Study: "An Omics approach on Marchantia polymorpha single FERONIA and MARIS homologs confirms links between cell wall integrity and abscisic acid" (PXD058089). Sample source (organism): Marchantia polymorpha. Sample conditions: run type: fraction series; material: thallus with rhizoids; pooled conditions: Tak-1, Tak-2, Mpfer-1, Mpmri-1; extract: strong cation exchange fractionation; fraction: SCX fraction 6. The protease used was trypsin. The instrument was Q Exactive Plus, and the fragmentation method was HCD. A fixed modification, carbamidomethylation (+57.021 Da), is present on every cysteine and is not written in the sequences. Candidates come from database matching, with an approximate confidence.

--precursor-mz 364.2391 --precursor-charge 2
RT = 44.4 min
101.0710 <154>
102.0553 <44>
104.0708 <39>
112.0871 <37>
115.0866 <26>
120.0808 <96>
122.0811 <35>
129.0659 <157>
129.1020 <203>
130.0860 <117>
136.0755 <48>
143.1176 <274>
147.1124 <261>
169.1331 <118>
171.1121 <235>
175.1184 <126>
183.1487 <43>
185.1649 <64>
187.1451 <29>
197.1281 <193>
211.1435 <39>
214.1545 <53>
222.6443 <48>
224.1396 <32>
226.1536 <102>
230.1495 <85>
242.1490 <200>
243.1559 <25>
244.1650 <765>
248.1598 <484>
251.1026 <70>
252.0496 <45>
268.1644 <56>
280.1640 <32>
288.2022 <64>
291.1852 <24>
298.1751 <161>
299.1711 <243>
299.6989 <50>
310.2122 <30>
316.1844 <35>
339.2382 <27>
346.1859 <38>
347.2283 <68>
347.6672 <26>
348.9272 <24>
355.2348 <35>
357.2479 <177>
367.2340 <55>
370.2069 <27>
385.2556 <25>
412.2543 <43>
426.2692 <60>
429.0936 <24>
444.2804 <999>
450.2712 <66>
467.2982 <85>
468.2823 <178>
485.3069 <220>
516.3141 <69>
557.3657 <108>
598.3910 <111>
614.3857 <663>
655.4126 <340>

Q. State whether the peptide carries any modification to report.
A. No modification to report.

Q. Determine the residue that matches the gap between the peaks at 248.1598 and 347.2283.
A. The step is 99.0685; valine (V) has residue mass 99.0684 and matches it.

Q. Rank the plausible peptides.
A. IGIPVTK [99%]

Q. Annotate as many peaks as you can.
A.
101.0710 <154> ?
102.0553 <44> ?
104.0708 <39> ?
112.0871 <37> ?
115.0866 <26> ?
120.0808 <96> ?
122.0811 <35> ?
129.0659 <157> ?
129.1020 <203> y1-H2O
130.0860 <117> y1-NH3
136.0755 <48> ?
143.1176 <274> a2
147.1124 <261> y1
169.1331 <118> internal-PV-CO
171.1121 <235> b2
175.1184 <126> ?
183.1487 <43> internal-IP-CO
185.1649 <64> ?
187.1451 <29> ?
197.1281 <193> internal-PV
211.1435 <39> internal-IP
214.1545 <53> ?
222.6443 <48> y4 2+
224.1396 <32> ?
226.1536 <102> ?
230.1495 <85> y2-H2O
242.1490 <200> ?
243.1559 <25> ?
244.1650 <765> ?
248.1598 <484> y2
251.1026 <70> ?
252.0496 <45> ?
268.1644 <56> internal-GIP
280.1640 <32> internal-PVT-H2O
288.2022 <64> ?
291.1852 <24> ?
298.1751 <161> internal-PVT
299.1711 <243> ?
299.6989 <50> ?
310.2122 <30> internal-IPV
316.1844 <35> ?
339.2382 <27> ?
346.1859 <38> ?
347.2283 <68> y3
347.6672 <26> ?
348.9272 <24> ?
355.2348 <35> p-H2O 2+
357.2479 <177> ?
367.2340 <55> internal-GIPV
370.2069 <27> ?
385.2556 <25> ?
412.2543 <43> ?
426.2692 <60> y4-H2O
429.0936 <24> ?
444.2804 <999> y4
450.2712 <66> ?
467.2982 <85> ?
468.2823 <178> ?
485.3069 <220> ?
516.3141 <69> ?
557.3657 <108> y5
598.3910 <111> ?
614.3857 <663> y6
655.4126 <340> ?
Further peaks fit a co-eluting peptide: AGIQLPK [z=2] - b2 (129.0659), b3 (242.1490), y2 (244.1650), y3 (357.2479), b4 (370.2069), y4 (485.3069), y5 (598.3910), y6 (655.4126)